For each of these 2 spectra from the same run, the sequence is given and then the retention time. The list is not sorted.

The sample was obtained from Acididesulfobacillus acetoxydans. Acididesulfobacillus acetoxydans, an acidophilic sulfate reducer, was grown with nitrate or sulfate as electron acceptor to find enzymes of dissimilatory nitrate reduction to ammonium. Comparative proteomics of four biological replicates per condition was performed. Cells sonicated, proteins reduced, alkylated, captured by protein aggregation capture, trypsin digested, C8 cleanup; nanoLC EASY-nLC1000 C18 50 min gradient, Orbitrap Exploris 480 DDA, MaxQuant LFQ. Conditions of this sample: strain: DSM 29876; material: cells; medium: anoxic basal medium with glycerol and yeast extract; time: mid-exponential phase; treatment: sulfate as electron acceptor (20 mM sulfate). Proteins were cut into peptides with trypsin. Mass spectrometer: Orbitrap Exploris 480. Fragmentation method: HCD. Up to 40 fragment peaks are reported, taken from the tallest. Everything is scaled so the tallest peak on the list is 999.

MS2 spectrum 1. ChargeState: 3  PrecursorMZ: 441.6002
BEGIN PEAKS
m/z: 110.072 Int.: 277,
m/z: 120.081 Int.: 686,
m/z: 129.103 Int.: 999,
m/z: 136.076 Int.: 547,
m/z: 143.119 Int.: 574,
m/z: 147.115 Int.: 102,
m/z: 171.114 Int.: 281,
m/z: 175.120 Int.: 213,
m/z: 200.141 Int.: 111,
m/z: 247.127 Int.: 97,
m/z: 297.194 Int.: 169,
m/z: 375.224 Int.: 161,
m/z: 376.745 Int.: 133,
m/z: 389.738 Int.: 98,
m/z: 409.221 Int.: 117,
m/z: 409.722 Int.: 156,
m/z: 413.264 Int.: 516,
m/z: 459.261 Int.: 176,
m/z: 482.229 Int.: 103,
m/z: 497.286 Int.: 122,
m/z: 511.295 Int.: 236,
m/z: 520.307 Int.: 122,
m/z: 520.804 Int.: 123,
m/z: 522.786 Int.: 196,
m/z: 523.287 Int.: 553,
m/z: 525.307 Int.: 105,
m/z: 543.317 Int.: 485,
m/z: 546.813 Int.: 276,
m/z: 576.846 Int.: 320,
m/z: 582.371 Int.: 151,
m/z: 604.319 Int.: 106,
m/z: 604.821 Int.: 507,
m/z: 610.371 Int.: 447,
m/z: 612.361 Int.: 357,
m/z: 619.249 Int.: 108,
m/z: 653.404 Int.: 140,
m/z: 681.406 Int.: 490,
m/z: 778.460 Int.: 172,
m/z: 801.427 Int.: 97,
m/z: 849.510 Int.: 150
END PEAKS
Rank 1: VALSRGPVPAKDL 99%
Annotation:
| m/z | ion |
|---|---|
| 143.119 | a2 |
| 171.114 | b2 |
| 247.127 | y2 |
| 297.194 | internal PAK |
| 375.224 | y3 |
| 511.295 | y10-H2O(2+) |
| 520.307 | y10(2+) |
| 520.804 | y10(2+) M+1 |
| 525.307 | y5-H2O |
| 543.317 | y5 |
| 576.846 | y11(2+) |
| 612.361 | y12(2+) |
| 681.406 | b7 |
| 778.460 | y8-H2O |
Retention time: 16.1 min

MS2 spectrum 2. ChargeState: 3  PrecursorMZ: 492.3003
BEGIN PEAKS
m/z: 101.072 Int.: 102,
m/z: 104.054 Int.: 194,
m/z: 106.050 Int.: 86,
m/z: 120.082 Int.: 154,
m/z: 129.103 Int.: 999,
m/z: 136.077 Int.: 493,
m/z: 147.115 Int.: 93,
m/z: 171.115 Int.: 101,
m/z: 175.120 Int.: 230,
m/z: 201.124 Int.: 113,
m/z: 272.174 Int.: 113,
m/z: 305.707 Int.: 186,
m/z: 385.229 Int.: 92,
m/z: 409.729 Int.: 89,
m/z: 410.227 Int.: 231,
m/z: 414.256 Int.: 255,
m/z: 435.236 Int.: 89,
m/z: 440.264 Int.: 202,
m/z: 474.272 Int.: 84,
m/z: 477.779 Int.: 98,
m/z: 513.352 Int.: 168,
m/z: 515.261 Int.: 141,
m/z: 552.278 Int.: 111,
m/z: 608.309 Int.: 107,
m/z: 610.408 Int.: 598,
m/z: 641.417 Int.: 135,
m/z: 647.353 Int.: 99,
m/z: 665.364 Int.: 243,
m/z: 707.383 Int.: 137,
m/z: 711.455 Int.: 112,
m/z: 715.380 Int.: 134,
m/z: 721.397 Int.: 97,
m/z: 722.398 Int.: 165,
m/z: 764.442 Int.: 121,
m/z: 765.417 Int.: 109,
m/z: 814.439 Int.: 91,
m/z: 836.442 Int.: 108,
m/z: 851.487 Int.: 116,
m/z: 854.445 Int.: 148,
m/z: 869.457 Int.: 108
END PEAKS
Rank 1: VLDHSLVTPPRIK 99%
Annotation:
| m/z | ion |
|---|---|
| 129.103 | y1-H2O |
| 147.115 | y1 |
| 305.707 | y5(2+) |
| 513.352 | y4 |
| 552.278 | b5 |
| 610.408 | y5 |
| 647.353 | b6-H2O |
| 665.364 | b6 |
| 711.455 | y6 |
| 764.442 | b7 |
Retention time: 16.8 min